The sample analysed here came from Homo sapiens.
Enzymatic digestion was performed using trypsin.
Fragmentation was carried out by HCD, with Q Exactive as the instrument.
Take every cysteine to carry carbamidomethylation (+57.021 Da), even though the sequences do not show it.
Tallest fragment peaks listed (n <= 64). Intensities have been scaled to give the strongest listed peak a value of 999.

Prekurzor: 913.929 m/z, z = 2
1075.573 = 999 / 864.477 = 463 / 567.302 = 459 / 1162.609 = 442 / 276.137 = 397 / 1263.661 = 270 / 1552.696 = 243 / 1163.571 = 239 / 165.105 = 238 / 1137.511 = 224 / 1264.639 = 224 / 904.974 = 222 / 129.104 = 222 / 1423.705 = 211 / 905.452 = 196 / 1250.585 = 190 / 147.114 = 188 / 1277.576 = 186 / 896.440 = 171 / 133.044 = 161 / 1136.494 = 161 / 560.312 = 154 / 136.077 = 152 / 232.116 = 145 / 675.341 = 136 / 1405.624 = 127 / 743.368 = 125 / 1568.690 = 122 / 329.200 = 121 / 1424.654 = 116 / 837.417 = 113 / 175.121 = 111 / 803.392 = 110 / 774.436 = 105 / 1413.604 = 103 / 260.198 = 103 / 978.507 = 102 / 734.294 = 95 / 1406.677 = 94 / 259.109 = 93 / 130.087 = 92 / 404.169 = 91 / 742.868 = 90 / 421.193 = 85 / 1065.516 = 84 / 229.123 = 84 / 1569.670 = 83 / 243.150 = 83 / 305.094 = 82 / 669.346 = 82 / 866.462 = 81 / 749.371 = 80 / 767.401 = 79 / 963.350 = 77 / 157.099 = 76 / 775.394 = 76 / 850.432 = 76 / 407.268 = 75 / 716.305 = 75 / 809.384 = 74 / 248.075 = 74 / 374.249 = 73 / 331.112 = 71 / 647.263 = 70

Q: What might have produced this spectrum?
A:
  VGSCCTSPNPTVCFLK [99%]

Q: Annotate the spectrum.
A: 129.104 (a2), 130.087 (y1-NH3), 133.044 (imm C(cam)), 147.114 (y1), 157.099 (b2), 260.198 (y2), 305.094 (internal GSC), 404.169 (b4), 407.268 (y3), 421.193 (internal CFL), 567.302 (y4), 864.477 (y7), 978.507 (y8), 1075.573 (y9), 1162.609 (y10), 1263.661 (y11), 1406.677 (y12-NH3), 1423.705 (y12)

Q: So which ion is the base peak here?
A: The peak at m/z 1075.573 comes from y9, that is, the last 9 residues (PNPTVCFLK), charge 1+.